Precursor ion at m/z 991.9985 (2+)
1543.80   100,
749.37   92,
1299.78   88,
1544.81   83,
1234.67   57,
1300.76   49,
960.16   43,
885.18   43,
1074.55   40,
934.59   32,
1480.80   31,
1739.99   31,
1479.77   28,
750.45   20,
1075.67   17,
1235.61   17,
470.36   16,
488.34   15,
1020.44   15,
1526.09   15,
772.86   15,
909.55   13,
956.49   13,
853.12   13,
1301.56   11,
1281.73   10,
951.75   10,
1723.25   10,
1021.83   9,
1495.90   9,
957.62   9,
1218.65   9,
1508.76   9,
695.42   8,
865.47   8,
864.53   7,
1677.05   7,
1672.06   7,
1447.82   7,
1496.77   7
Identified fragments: y14 = 1543.80, y7 = 749.37, y12 = 1299.78, y14 iso1 = 1544.81, b11 = 1234.67, y12 iso1 = 1300.76, y16^2+ = 885.18, y10 = 1074.55, y17^2+ = 934.59, b16 = 1739.99, y7 iso1 = 750.45, y10 iso1 = 1075.67, b11 iso1 = 1235.61, y4-H2O = 470.36, y4 = 488.34, y14^2+ = 772.86, b8 = 909.55, y12-H2O = 1281.73, b14 = 1495.90, y8 = 864.53, y15 = 1672.06, b14 iso1 = 1496.77
Proposed peptide: DVPKPM(+15.99)PQPIDSSSPFPK
Confidence: almost certain
Lower-ranked matches: none found
PTMs: oxidation on M6
Theoretical neutral mass: 1981.9819 Da
Error: +0.3 ppm
Cleavages seen: 10 of 17
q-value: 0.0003
Protein: Caprin family member 2 (Caprin2, A0ABK0M449)
Residues: 592-609
Organism: Rattus norvegicus
Precursor neutral mass: 1981.982 Da
Order taken from the database: P5-M6, P7-Q8, P9-I10, P15-F16, P17-K18

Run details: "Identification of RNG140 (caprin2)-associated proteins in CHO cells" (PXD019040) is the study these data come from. Species sampled: Rattus norvegicus. Conditions of this sample: strain: CHO; material: cells; genotype: stable expression of RNG140-GFP; treatment: anti-GFP immunoprecipitation; extract: immunoprecipitate, in-gel trypsin digest. Digest: trypsin. The instrument was LTQ Orbitrap Elite. Fragment m/z values are accurate only to about 0.5.